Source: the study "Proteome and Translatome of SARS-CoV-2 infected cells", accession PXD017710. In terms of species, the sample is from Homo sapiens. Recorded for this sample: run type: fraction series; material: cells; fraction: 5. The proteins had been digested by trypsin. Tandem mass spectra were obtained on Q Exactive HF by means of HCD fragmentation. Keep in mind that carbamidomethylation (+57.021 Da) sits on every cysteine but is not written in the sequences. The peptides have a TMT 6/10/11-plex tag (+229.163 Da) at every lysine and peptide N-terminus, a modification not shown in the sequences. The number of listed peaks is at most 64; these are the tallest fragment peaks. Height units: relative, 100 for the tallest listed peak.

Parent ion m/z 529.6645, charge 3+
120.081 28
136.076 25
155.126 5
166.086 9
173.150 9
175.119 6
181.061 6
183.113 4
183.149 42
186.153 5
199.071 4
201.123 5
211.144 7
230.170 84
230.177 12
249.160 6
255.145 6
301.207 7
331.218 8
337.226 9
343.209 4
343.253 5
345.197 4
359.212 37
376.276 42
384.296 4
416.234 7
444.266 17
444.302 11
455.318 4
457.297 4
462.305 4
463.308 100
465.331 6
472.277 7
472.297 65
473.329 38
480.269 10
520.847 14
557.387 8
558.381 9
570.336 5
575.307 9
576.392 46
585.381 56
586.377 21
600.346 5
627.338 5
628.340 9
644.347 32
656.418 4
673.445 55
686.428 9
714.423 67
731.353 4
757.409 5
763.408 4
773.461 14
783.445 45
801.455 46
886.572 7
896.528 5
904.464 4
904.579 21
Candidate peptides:
#1 ELLESLPLSK, 99%
Calculated monoisotopic mass: 1585.9697 Da
Mass error: +1.3 ppm
Explained intensity: 67%
Bond coverage: 9 of 9
Protein: Cell division cycle protein 16 homolog (CDC16, Q13042)
Neutral mass: 1585.972 Da
Residues the ladder does not order: none
Peaks accounted for: 376.276 (y1+ +K) | 463.308 (y2+ +S) | 576.392 (y3+ +L) | 673.445 (y4+ +P) | 337.226 (y4++) | 359.212 (b1+ +E) | 472.297 (b2+ +L) | 585.381 (b3+ +L) | 714.423 (b4+ +E) | 801.455 (b5+ +S) | 558.381 (y3-H2O+) | 656.418 (y4-NH3+) | 783.445 (b5-H2O+) | 896.528 (b6-H2O+) | 331.218 (a1+) | 444.302 (a2+) | 557.387 (a3+) | 686.428 (a4+) | 773.461 (a5+) | 183.113 (internal SL-H2O) | 183.149 (internal LP-CO) | 201.123 (internal SL) | 211.144 (internal LP) | 230.170 (tag ion)